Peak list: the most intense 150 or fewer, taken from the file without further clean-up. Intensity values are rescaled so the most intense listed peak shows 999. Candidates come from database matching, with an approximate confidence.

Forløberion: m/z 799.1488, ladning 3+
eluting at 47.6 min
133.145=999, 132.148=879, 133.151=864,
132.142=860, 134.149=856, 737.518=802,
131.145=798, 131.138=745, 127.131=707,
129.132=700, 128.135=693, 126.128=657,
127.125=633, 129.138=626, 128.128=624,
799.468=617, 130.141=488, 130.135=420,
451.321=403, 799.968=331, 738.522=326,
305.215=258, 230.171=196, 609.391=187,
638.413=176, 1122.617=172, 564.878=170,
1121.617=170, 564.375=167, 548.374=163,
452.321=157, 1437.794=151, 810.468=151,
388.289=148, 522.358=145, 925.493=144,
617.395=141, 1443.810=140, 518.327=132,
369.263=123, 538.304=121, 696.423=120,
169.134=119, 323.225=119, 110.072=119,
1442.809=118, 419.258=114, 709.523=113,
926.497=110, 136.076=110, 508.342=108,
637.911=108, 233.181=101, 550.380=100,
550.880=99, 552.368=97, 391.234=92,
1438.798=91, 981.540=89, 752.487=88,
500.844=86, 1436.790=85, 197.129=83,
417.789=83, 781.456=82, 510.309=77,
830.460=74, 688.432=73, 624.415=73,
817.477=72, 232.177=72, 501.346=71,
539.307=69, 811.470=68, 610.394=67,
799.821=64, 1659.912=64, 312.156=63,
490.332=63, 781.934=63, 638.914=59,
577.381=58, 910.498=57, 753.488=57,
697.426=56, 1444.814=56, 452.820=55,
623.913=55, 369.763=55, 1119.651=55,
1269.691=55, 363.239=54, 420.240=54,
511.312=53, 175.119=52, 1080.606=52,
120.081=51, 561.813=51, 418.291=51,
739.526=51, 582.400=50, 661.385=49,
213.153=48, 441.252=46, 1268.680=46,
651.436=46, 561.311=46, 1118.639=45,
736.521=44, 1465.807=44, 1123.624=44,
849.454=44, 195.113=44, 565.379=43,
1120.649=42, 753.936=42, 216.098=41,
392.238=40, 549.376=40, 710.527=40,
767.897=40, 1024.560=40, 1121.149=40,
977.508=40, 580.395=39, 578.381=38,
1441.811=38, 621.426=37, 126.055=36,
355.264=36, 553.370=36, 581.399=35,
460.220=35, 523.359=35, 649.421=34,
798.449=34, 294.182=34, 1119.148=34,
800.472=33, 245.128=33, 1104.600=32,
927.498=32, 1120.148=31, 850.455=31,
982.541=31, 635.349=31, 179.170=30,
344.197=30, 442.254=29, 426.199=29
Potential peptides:
1) (tmtpro)-K(tmtpro)PPPVFPVDNSSAK(tmtpro), probability 99%
Modified residues: a TMTpro tag on the N-terminus, a TMTpro tag on K1 and a TMTpro tag on K14; Chemical formula: C92[13C]21H182N20[15N]6O29; Calculated mass: 2394.4093 Da; Mass error: +6.4 ppm; Explained intensity: 71%; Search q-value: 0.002; Source protein: FMR1-interacting protein NUFIP2 (NUFIP2, Q7Z417); Residues: 338-351; Measured neutral mass: 2394.425 Da
Peak annotations: 120.08 (imm(F)), 126.13 (reporter ion), 127.13 (reporter ion), 127.13 (reporter ion), 128.13 (reporter ion), 128.14 (reporter ion), 129.13 (reporter ion), 129.14 (reporter ion), 130.14 (reporter ion), 130.14 (reporter ion), 131.14 (reporter ion), 131.15 (reporter ion), 132.14 (reporter ion), 132.15 (reporter ion), 133.15 (reporter ion), 133.15 (reporter ion), 134.15 (reporter ion), 294.18 (internal-PPV), 305.22 (intact tag), 312.16 (internal-PVD), 344.20 (internal-PVF), 369.26 (b1++), 369.76 (b1++ M+1), 391.23 (internal-PPPV), 392.24 (internal-PPPV M+1), 417.79 (b2++), 418.29 (b2++ M+1), 426.20 (internal-PVDN), 441.25 (internal-PPVF), 442.25 (internal-PPVF M+1), 451.32 (y1+), 452.32 (y1+ M+1), 522.36 (y2+), 523.36 (y2+ M+1), 538.30 (internal-PPPVF), 539.31 (internal-PPPVF M+1), 561.31 (y8++), 561.81 (y8++ M+1), 564.38 (b5++), 564.88 (b5++ M+1), 565.38 (b5++ M+2), 609.39 (y3+), 610.39 (y3+ M+1), 637.91 (b6++), 696.42 (y4+), 697.43 (y4+ M+1), 709.52 (a1+), 710.53 (a1+ M+1), 737.52 (b1+), 738.52 (b1+ M+1), 739.53 (b1+ M+2), 810.47 (y5+), 811.47 (y5+ M+1), 925.49 (y6+), 926.50 (y6+ M+1), 927.50 (y6+ M+2), 1024.56 (y7+), 1121.62 (y8+), 1122.62 (y8+ M+1), 1123.62 (y8+ M+2), 1268.68 (y9+), 1269.69 (y9+ M+1)

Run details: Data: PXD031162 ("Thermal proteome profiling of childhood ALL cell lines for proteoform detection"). organism=Homo sapiens. The proteins had been digested by trypsin. MS2 spectra: HCD, acquired on Q Exactive HF.